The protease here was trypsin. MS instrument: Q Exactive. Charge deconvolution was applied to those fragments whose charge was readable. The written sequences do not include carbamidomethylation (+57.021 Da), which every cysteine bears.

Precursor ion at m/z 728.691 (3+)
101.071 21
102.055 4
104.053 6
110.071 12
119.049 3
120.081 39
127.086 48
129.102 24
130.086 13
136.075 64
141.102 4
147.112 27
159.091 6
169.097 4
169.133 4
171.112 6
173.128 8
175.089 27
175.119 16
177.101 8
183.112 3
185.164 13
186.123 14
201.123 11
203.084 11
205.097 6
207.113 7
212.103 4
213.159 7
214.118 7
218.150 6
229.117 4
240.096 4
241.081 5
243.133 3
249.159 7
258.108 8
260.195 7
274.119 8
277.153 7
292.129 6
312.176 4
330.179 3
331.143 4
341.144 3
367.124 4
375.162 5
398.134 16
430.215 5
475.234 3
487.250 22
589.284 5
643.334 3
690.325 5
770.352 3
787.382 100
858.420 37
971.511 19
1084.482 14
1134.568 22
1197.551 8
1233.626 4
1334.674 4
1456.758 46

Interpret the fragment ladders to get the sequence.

The precursor has m/z 728.691 and charge 3+, which gives a neutral mass of 2183.051 Da.

The y series is read from the C-terminus and starts from water plus a proton (19.018):
y1 175.119: +156.101 = R
y2 312.176: +137.057 = H
y3 475.234: +163.058 = Y
y4 589.284: +114.050 = N
y5 690.325: +101.041 = T
y6 787.382: +97.057 = P
y7 858.420: +71.038 = A
y8 971.511: +113.091 = L/I
y9 1134.568: +163.057 = Y
y10 1233.626: +99.058 = V
y11 1334.674: +101.048 = T
Spacing between the final y ion and MH+: 849.38 = a gap, not read here

b ladder, read from the N-terminal end, beginning with a proton (1.007):
b2 203.084: +202.077 = a gap consistent with A + M, or D + S, or T + T
b3 331.143: +128.059 = Q

Given the precursor mass, the b ion at 331.143 and the y ion at 1334.674 break bonds that are 519.25 apart: a gap, not read here

Reading, N- to C-terminus: <gap 202.077>Q<gap 519.25>TVYLAPTNYHR (unresolved stretches are given as masses). L is written for L/I.

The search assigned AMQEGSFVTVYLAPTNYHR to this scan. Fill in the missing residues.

202.077 Da is AM, whose residues add up to 202.078.
519.25 Da is EGSFV, whose residues add up to 519.233.
Calculated mass 2183.047 Da; observed 2183.051 Da.

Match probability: 0.99
Annotated peaks: 175.119 [y1] | 312.176 [y2] | 475.234 [y3] | 589.284 [y4] | 690.325 [y5] | 787.382 [y6] | 858.420 [y7] | 971.511 [y8] | 1134.568 [y9] | 1233.626 [y10] | 1334.674 [y11] | 203.084 [b2] | 331.143 [b3] | 770.352 [y6-NH3] | 175.089 [a2] | 141.102 [internal AP-CO] | 169.097 [internal AP] | 173.128 [internal VT-CO] | 183.112 [internal VT-H2O] | 201.123 [internal VT] | 240.096 [internal QE-H2O] | 249.159 [internal YL-CO] | 258.108 [internal QE] | 274.119 [internal GSF-H2O] | 277.153 [internal YL] | 292.129 [internal GSF] | 101.071 [imm. Q] | 102.055 [imm. E] | 104.053 [imm. M] | 110.071 [imm. H] | 120.081 [imm. F] | 136.075 [imm. Y]